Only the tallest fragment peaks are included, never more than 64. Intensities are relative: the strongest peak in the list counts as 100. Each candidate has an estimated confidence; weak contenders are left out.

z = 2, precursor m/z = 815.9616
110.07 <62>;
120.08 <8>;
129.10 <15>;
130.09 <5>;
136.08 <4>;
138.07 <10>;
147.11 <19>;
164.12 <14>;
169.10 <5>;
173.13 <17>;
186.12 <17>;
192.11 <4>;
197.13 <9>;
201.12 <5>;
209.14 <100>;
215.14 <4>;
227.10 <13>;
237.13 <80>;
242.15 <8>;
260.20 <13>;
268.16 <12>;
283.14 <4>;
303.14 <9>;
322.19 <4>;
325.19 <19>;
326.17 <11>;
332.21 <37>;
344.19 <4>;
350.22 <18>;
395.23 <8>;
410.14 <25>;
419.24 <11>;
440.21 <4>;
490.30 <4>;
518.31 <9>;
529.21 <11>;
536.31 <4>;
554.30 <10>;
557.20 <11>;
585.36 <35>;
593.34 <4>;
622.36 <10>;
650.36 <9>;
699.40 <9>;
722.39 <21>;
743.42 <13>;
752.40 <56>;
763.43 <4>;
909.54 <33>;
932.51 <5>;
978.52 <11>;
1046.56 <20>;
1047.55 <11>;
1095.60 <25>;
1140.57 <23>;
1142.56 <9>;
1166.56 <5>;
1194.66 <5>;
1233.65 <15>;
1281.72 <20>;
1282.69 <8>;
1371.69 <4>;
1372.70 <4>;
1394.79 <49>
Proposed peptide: HVLSVGEPLNPEVIK (confidence 0.99)
PTMs: none | Monoisotopic mass: 1629.9090 Da | Matched intensity: 64% | Bond coverage: 10 of 14
Peaks accounted for:
mz,ion
110.07,imm. H
129.10,y1-H2O+
130.09,y1-NH3+
147.11,y1+
173.13,int. LS-CO
201.12,int. LS
209.14,a2+
227.10,int. EP
237.13,b2+
260.20,y2+
325.19,int. PLN
326.17,int. PEV
332.21,b3-H2O+
350.22,b3+
419.24,b4-H2O+
440.21,int. NPEV
518.31,b5-H2O+
536.31,b5+
585.36,y5+
593.34,b6+
699.40,y6+
722.39,b7+
909.54,y8+
1046.56,b10+
1095.60,y10+
1194.66,y11+
1281.72,y12+
1394.79,y13+

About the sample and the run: Taxon: Bacillus amyloliquefaciens. Sample details: strain: Ba168 (CGMCC 6462); material: culture supernatant proteins; medium: inorganic nitrogen medium (glucose, ammonium sulfate); time: 72 h; extract: ammonium sulfate precipitate, tryptic digest. Digest: trypsin. The peptides were measured on Q Exactive.